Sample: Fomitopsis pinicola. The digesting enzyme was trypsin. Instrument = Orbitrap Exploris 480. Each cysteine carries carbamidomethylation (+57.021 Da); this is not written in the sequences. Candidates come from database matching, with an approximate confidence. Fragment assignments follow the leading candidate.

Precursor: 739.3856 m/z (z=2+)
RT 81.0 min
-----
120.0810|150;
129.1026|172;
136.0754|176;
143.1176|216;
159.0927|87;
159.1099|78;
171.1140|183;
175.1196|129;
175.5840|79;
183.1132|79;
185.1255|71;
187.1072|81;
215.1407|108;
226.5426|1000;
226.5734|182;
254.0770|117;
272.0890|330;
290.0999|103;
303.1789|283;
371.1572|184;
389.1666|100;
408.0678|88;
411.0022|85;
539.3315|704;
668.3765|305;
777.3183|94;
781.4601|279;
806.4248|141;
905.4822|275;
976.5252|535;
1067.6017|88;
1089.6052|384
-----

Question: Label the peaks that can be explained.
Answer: 120.0810: immonium F; 175.1196: y1; 272.0890: b3-H2O; 290.0999: b3; 303.1789: y2; 371.1572: b4-H2O; 389.1666: b4; 806.4248: y6; 905.4822: y7; 976.5252: y8; 1089.6052: y9

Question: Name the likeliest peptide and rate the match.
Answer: DSSVIAVQIFDQR, 0.99

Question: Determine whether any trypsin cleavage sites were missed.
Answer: No, none.